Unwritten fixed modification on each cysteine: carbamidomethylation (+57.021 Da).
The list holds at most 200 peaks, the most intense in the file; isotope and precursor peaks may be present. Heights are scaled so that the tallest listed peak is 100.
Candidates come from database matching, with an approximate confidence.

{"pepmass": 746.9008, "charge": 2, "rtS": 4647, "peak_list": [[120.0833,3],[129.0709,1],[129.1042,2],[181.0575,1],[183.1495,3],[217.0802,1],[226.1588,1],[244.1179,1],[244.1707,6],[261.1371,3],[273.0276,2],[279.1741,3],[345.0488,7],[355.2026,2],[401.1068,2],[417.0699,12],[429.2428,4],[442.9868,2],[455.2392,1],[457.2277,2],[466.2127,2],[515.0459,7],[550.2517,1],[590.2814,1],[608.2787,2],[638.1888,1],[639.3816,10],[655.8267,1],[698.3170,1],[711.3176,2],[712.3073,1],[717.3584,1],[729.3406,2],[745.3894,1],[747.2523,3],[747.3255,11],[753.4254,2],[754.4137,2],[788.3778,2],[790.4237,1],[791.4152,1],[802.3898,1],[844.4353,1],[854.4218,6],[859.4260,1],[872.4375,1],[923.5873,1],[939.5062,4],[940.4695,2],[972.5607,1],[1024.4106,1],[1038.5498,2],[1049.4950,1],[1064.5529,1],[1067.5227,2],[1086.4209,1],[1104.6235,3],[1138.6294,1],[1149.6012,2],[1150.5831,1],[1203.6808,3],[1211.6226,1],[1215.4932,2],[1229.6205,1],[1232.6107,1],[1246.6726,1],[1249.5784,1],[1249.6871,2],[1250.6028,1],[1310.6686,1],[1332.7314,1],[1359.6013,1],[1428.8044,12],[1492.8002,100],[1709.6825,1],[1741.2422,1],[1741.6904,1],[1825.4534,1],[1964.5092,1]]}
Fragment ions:
m/z 244.1707: y2 +PK
m/z 429.2428: y4 +AN
m/z 717.3584: y7 +NSS
m/z 854.4218: y8 +H
m/z 1038.5498: y10 +AI
m/z 639.3816: b6
m/z 1064.5529: b10
m/z 129.1042: y1-H2O
m/z 1232.6107: b12-NH3
m/z 1492.8002: p
m/z 120.0833: imm F
Proposed sequence: FIPPAIHNSSANPK, 0.90
PTMs: none; Formula: C68H105N19O19; Error: +2.4 ppm; Explained intensity: 49%; Cleavages seen: 5 of 13; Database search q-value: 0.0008; Order not shown by the fragments: F1-P4, A5-I6, N8-S10, A11-N12, P13-K14

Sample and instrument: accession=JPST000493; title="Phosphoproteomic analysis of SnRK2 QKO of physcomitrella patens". Sample conditions: organism: Physcomitrella patens. Proteolysis was carried out with trypsin. The mass spectrometer used for acquisition was TripleTOF 5600.